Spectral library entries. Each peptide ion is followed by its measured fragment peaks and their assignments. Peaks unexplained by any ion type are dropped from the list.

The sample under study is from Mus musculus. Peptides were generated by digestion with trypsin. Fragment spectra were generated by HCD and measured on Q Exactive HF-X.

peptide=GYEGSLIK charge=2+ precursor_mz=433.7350
* 102.055 7 [immonium E]
* 129.102 18 [y1-H2O]
* 130.087 8 [y1-NH3]
* 136.076 50 [immonium Y]
* 147.113 16 [y1]
* 173.128 4 [int SL-CO]
* 193.097 100 [a2]
* 201.123 5 [int SL]
* 221.092 16 [b2]
* 240.134 6 [int GSL-H2O]
* 256.093 2 [int EGS-H2O]
* 258.145 5 [int GSL]
* 260.197 9 [y2]
* 274.103 4 [int EGS]
* 517.335 20 [y5]
* 628.368 11 [y6-H2O]
* 646.378 41 [y6]
Est. probability: 98%

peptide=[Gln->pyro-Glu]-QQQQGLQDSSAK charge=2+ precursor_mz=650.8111
* 101.071 39 [immonium Q]
* 129.103 41 [y1-H2O]
* 147.113 28 [y1]
* 240.099 57 [b2]
* 305.184 16 [y3]
* 368.157 42 [b3]
* 385.186 14 [int QQQ]
* 392.215 14 [y4]
* 507.241 36 [y5]
* 522.259 18 [y10-H2O++]
* 522.759 19 [y10-H2O++ M+1]
* 536.208 12 [b5-NH3]
* 553.238 35 [b5]
* 618.278 27 [y6-NH3]
* 635.300 49 [y6]
* 748.385 23 [y7]
* 805.403 100 [y8]
* 916.437 24 [y9-NH3]
* 933.462 25 [y9]
Est. probability: 99%